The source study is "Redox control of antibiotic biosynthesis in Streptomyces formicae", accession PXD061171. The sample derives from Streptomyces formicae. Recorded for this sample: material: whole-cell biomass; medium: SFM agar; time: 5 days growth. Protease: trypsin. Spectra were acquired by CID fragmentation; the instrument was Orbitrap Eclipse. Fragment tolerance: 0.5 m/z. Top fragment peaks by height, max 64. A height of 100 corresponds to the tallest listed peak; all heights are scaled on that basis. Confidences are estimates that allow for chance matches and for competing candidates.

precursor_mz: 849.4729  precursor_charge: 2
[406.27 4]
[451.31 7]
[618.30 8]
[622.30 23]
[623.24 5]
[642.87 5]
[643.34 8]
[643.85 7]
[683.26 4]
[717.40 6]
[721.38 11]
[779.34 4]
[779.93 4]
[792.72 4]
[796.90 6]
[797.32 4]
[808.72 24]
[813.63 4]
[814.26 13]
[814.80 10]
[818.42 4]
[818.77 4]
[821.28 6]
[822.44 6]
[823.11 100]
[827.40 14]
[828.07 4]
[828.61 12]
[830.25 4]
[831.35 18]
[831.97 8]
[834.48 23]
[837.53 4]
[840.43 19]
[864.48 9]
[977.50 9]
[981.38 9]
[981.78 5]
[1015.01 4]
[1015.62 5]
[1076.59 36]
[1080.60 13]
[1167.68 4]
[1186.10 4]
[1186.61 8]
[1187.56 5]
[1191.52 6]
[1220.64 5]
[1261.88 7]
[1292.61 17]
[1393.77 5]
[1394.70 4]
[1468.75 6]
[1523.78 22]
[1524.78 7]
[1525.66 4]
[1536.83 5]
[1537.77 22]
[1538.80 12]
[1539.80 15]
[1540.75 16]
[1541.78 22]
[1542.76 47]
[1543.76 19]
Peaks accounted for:
ion	m/z
b(1)+	406.27
y(6)+	618.30
b(3)+	622.30
b(3)+ M+1	623.24
y(7)+	717.40
b(4)+	721.38
b(5)+	834.48
p-H2O++	840.43
y(8)+	864.48
y(9)+	977.50
b(6)+	981.38
y(10)+	1076.59
b(7)+	1080.60
b(8)+	1167.68
y(11)+	1191.52
b(9)-H2O+	1220.64
y(12)+	1292.61
b(12)+	1523.78
b(12)+ M+1	1524.78
Likeliest peptide: [TMTpro]-TTDVLFVSAGLDR [almost certain, 99%]
Calculated monoisotopic mass: 1696.9320 Da | Bond coverage: 9 of 12 | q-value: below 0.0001 | Protein match: Peptidase M14 domain-containing protein (KY5_2482, A0A291Q6T9) | Protein's organism: Streptomyces formicae | Precursor neutral mass: 1696.931 Da | Order not shown by the fragments: A9-D12